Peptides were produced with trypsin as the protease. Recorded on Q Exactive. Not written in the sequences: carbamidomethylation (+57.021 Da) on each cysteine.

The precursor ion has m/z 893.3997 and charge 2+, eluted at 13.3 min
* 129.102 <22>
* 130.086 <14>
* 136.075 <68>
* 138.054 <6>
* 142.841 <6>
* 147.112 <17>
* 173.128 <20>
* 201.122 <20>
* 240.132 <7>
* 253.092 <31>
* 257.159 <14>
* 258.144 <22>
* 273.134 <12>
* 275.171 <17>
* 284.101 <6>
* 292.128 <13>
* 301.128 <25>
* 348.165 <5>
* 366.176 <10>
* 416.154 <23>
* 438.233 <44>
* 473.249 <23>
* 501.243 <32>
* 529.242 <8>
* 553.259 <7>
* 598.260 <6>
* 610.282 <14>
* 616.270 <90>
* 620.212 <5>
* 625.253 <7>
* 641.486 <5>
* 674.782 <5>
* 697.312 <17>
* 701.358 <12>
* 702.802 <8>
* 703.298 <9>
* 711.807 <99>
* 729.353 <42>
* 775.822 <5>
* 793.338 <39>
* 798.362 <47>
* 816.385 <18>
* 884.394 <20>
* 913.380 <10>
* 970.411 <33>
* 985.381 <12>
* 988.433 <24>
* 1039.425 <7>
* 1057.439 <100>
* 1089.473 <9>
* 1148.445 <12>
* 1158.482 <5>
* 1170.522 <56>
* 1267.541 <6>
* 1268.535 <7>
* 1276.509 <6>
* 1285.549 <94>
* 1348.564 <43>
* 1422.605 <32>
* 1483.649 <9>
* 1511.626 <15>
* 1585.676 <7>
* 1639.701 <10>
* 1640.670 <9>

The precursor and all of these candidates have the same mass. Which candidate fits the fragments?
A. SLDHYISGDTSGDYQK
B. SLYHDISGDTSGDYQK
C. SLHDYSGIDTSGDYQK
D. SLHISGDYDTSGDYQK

Choose B, SLYHDISGDTSGDYQK.

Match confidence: almost certain
Assignments: y1-H2O = 129.102; y1-NH3 = 130.086; Imm-Y = 136.075; y1 = 147.112; a2 = 173.128; b2 = 201.122; int(HD) = 253.092; y2-H2O = 257.159; y2-NH3 = 258.144; int(YH-CO) = 273.134; y2 = 275.171; int(YQ) = 292.128; int(YH) = 301.128; int(HDI) = 366.176; int(YHD) = 416.154; y3 = 438.233; a4 = 473.249; b4 = 501.243; int(LYHD) = 529.242; y4 = 553.259; b5-H2O = 598.260; y5 = 610.282; b5 = 616.270; b13(2+) = 674.782; y6 = 697.312; a6 = 701.358; y13-H2O(2+) = 702.802; y13-NH3(2+) = 703.298; y13(2+) = 711.807; b6 = 729.353; y14(2+) = 793.338; y7 = 798.362; b7 = 816.385; precursor-H2O(2+) = 884.394; y8 = 913.380; y9 = 970.411; b9 = 988.433; y10-H2O = 1039.425; y10 = 1057.439; b10 = 1089.473; y11 = 1170.522; y12-H2O = 1267.541; y12-H2O+i = 1268.535; y12 = 1285.549; b13 = 1348.564; y13 = 1422.605; b14 = 1511.626; y14 = 1585.676